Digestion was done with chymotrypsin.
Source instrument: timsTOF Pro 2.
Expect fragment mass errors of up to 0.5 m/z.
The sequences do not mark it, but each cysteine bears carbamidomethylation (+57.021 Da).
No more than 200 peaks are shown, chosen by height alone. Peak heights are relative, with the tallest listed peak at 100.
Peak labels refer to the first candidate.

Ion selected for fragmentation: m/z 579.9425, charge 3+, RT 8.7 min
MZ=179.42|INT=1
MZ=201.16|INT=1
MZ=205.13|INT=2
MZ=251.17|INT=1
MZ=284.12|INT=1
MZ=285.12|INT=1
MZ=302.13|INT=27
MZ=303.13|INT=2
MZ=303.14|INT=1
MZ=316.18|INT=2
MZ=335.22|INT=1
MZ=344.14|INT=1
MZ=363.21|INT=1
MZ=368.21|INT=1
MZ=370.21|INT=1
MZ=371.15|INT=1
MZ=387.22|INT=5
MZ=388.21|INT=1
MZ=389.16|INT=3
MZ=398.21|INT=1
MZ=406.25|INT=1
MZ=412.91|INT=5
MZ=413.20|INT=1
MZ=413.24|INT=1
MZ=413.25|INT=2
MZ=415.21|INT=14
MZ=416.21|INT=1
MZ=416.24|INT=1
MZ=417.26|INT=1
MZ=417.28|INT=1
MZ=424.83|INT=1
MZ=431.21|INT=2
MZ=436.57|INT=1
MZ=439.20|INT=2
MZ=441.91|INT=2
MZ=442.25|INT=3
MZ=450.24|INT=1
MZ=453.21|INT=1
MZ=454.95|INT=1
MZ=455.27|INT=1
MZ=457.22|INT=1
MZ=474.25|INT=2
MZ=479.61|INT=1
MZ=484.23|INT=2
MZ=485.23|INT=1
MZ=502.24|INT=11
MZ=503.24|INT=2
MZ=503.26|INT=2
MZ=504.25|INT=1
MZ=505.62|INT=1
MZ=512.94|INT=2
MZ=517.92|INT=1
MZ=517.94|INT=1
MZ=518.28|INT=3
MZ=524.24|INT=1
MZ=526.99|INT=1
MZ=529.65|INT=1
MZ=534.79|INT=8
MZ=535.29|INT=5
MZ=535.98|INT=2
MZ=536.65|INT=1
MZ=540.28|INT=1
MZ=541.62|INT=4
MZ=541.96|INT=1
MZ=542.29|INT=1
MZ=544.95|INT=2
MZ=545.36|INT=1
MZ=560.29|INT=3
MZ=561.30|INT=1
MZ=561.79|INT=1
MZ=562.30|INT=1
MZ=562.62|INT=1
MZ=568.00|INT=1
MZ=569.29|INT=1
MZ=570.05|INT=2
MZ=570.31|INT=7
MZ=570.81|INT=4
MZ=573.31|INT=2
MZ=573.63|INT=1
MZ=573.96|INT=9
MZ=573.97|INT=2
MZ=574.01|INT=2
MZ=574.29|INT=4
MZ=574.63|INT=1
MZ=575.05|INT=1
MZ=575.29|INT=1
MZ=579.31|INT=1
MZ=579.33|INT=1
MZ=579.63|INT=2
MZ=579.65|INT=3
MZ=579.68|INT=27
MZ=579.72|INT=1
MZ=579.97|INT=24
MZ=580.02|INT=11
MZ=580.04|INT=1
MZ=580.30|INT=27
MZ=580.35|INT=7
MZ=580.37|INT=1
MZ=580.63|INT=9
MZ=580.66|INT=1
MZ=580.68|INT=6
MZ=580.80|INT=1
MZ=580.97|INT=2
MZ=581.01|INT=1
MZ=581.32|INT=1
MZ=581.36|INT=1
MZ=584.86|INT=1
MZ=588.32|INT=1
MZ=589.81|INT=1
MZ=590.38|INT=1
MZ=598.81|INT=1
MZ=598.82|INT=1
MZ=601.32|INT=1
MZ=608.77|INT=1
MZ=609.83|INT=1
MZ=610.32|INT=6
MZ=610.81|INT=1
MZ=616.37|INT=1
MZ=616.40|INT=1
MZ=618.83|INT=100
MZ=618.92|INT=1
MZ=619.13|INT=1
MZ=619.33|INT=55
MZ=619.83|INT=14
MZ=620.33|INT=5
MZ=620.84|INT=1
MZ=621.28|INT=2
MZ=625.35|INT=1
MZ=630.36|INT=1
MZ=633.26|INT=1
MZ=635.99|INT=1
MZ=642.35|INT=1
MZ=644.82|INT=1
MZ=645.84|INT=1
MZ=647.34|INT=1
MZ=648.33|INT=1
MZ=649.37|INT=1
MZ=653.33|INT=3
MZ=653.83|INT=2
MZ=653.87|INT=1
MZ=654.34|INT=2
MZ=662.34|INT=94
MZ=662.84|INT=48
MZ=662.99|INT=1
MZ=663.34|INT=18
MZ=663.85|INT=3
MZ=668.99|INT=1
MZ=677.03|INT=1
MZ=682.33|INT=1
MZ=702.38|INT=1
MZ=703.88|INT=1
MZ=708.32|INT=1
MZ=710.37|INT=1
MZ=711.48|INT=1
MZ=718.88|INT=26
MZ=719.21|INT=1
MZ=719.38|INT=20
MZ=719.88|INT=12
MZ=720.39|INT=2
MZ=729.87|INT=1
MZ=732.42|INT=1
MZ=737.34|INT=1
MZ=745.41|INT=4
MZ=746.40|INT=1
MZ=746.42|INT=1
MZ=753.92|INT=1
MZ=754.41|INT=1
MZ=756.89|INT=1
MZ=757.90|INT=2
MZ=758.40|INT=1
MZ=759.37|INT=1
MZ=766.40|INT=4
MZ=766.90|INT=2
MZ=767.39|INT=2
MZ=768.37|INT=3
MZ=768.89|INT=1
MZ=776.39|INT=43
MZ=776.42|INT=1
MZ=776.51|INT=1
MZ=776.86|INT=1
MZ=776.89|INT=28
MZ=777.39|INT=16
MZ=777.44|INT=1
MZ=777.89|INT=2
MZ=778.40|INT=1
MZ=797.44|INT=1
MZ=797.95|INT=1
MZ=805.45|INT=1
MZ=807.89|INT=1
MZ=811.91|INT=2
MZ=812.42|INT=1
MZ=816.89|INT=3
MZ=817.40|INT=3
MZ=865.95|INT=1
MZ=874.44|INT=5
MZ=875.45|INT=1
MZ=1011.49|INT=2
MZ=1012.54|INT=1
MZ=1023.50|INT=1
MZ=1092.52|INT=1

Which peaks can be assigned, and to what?
302.13 = b3, 415.21 = b4, 416.21 = b4 isotope, 484.23 = b5-H2O, 502.24 = b5, 503.24 = b5 isotope, 534.79 = y10++, 570.31 = y11++, 573.96 = precursor-H2O+++, 618.83 = y12++, 662.34 = y13++, 718.88 = y14++, 745.41 = y7, 746.40 = y7 isotope, 776.39 = y15++, 811.91 = y16++, 874.44 = y8, 875.45 = y8 isotope

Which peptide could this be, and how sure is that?
DADLSPAGHEEAKRGGQ 99%

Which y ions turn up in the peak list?
y7, y8, y10, y11, y12, y13, y14, y15 and y16.

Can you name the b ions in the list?
b3, b4 and b5.